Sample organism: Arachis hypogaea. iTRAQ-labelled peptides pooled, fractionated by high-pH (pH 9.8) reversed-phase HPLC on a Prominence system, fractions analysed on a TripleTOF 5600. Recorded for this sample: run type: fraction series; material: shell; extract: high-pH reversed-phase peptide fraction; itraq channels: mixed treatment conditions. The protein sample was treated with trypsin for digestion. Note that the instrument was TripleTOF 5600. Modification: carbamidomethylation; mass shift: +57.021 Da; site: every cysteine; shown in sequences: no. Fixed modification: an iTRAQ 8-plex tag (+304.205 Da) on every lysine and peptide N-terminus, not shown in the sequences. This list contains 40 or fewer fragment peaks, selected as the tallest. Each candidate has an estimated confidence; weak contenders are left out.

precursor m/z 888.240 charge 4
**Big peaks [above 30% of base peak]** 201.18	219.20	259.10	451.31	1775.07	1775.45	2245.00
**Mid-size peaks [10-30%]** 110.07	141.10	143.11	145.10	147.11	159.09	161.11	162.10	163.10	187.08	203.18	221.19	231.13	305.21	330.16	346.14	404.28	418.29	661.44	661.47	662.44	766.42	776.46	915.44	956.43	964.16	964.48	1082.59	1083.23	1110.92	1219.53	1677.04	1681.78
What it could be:
1) TAAYGHFGRDDADFTWEIVKPLK (confidence 60%)
2) anything else (confidence 40%)
Peak identities:
y(1): 451.31
y(3): 661.47
b(13): 1681.78
b(17): 2245.00
b(15)-H2O++: 956.43
immonium H: 110.07
immonium W: 159.09